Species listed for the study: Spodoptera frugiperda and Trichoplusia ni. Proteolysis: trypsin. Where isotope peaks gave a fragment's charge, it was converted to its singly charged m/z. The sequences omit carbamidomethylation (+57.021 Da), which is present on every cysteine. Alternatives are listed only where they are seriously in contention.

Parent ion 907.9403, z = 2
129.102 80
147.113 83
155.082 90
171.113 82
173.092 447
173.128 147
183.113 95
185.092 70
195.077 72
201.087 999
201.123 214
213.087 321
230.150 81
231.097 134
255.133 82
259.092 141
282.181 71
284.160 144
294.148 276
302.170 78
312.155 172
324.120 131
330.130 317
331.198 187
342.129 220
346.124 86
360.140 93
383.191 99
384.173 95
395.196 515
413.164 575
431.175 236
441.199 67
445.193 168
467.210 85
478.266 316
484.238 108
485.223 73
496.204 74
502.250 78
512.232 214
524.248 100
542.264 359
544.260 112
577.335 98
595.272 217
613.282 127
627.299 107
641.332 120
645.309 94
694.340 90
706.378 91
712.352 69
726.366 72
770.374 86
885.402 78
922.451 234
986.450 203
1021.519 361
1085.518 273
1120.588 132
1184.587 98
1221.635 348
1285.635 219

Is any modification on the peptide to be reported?
Yes, the following: oxidation on M15.

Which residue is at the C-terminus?
Lysine (K)

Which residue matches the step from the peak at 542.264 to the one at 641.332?
A residue mass of 99.068, that of valine (V), matches the observed gap of 99.068.

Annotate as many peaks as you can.
147.11 y1 +K, 294.15 y2 +M[Oxidation], 395.20 y3 +T, 542.26 y4 +F, 641.33 y5 +V, 770.37 y6 +E, 885.40 y7 +D, 986.45 y8 +T, 1085.52 y9 +V, 1184.59 y10 +V, 1285.64 y11 +T, 201.09 b2 +AE, 330.13 b3 +E, 431.18 b4 +T, 129.10 y1-H2O, 230.15 y2-CH4SO, 331.20 y3-CH4SO, 478.27 y4-CH4SO, 577.34 y5-CH4SO, 706.38 y6-CH4SO, 922.45 y8-CH4SO, 1021.52 y9-CH4SO, 1120.59 y10-CH4SO, 1221.64 y11-CH4SO, 413.16 b4-H2O, 512.23 b5-H2O, 613.28 b6-H2O, 712.35 b7-H2O, 173.09 a2, 173.13 internal-TV-CO, 183.11 internal-TV-H2O, 201.12 internal-TV, 213.09 internal-ET-H2O, 231.10 internal-ET, 259.09 internal-EE, 284.16 internal-TVT-H2O, 302.17 internal-TVT, 342.13 internal-EET-H2O, 346.12 internal-TDE, 360.14 internal-EET, 445.19 internal-VTDE

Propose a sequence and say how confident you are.
AEETVTVVTDEVFTM[Oxidation]K
Confidence: 99%

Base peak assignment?
The peak at m/z 201.087 belongs to b2, i.e. the first 2 residues (AE), charge 1+.